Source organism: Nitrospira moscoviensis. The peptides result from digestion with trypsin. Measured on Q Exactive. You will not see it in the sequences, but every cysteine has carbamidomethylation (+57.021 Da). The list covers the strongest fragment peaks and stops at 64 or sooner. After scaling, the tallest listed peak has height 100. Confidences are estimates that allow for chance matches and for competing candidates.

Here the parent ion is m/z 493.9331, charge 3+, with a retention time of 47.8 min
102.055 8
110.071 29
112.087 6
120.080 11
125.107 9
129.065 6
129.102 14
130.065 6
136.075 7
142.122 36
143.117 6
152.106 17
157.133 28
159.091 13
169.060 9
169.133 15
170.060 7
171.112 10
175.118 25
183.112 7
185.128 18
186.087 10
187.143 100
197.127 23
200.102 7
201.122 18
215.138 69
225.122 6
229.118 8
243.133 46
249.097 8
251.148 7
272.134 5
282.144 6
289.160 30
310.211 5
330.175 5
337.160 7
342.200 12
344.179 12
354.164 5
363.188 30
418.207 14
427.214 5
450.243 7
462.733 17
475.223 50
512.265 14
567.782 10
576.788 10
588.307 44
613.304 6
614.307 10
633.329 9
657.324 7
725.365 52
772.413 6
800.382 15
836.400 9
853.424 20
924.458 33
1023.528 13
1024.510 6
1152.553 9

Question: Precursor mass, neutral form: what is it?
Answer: Multiplying (m/z − 1.00728) by 3 gives a neutral mass of 1478.777 Da.

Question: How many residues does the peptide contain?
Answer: Length: 13 residues.

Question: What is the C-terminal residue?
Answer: Arginine, symbol R.

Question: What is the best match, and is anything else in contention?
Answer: LTLEVAQHLGENR
P(correct): 99%
Runners-up: none

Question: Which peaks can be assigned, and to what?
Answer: y(1) +R at 175.118 | y(2) +N at 289.160 | y(4) +GE at 475.223 | y(5) +L at 588.307 | y(6) +H at 725.365 | y(6) 2+ at 363.188 | y(7) +Q at 853.424 | y(7) 2+ at 427.214 | y(8) +A at 924.458 | y(8) 2+ at 462.733 | y(9) +V at 1023.528 | y(9) 2+ at 512.265 | y(10) 2+ +E at 576.788 | y(11) 2+ +L at 633.329 | b(2) +LT at 215.138 | y(2)-NH3 at 272.134 | y(7)-NH3 at 836.400 | y(10)-H2O 2+ at 567.782 | b(2)-H2O at 197.127 | b(3)-H2O at 310.211 | a(2) at 187.143 | int VA-CO at 143.117 | int VA at 171.112 | int AQ at 200.102 | int EV-CO at 201.122 | int LE-H2O at 225.122 | int EV at 229.118 | int LE at 243.133 | int HL at 251.148 | int AQH at 337.160 | int LEV at 342.200 | int TLE at 344.179 | int AQHL at 450.243 | E immonium at 102.055 | H immonium at 110.071 | R-NH3 immonium at 112.087

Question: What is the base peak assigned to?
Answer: The ion at m/z 187.143 is a(2), corresponding to the first 2 residues (LT), charge 1+, minus CO.

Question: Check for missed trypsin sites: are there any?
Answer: It has none.

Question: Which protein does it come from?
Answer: ATP synthase subunit beta (atpD, A0A0K2G7Z8), residues 47 to 59.

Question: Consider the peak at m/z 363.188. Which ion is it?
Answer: m/z 363.188 corresponds to y(6) 2+, i.e. the last 6 residues (HLGENR), charge 2+.